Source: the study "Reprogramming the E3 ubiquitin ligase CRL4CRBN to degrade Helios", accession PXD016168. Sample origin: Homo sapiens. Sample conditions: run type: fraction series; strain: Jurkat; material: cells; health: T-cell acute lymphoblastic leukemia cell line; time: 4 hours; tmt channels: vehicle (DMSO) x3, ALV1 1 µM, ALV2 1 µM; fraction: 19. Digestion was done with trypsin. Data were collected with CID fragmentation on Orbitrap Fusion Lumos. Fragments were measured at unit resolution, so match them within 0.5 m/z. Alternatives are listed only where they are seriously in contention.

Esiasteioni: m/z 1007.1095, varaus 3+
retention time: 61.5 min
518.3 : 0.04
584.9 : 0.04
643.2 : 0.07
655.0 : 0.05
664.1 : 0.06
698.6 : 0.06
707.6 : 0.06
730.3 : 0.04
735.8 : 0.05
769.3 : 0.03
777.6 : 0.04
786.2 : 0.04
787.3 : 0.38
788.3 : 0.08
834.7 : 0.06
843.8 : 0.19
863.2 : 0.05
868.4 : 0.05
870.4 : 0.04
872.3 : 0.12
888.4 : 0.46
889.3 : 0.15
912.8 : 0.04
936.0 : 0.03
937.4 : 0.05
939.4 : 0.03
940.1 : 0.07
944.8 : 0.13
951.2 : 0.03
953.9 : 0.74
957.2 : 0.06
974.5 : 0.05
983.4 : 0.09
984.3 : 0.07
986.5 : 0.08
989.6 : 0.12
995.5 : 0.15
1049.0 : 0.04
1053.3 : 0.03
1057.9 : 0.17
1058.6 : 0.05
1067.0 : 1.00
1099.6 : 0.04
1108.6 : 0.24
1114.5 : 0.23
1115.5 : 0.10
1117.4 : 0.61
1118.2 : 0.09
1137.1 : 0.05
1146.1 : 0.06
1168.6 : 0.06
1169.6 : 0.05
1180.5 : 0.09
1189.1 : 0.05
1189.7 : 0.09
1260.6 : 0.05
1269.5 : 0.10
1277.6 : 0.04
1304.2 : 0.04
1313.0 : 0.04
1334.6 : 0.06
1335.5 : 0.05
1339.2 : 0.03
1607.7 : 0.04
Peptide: (tmt)-NPHTATTTN(deam)GTSGTNGYLLTGSC(cam)SM(ox)DD (confidence 90%)
Modified residues: a TMT 6/10/11-plex tag on the N-terminus, deamidation on N9, carbamidomethylation on C23 and oxidation on M25
Chemical formula: C118[13C]4H192N33[15N]O51S2
Calculated monoisotopic mass: 3018.3022 Da
Matched intensity: 72%
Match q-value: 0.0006
From protein: Ceramide synthase 6 (CERS6, Q6ZMG9)
Observed mass: 3018.307 Da
Residues the ladder does not order: N1-N9, G10-S12, G13-N15, S24-D27
Fragment assignments: 584.9 -> b9 2+, 643.2 -> y5, 707.6 -> b12 2+, 730.3 -> y6, 769.3 -> y7-H2O, 787.3 -> y7, 788.3 -> y7 isotope, 843.8 -> b15 2+, 870.4 -> y8-H2O, 872.3 -> b16 2+, 888.4 -> y8, 889.3 -> y8 isotope, 944.8 -> b17-H2O 2+ or b17-NH3 2+, 953.9 -> b17 2+, 983.4 -> y9-H2O, 984.3 -> y9-H2O isotope, 1057.9 -> b19-H2O 2+ or b19-NH3 2+, 1067.0 -> b19 2+, 1114.5 -> y10, 1115.5 -> y10 isotope, 1117.4 -> b20 2+, 1168.6 -> b9, 1169.6 -> b9 isotope, 1180.5 -> b22-H2O 2+ or b22-NH3 2+, 1189.1 -> b22 2+, 1269.5 -> b23 2+, 1277.6 -> y11, 1334.6 -> y12, 1335.5 -> y12 isotope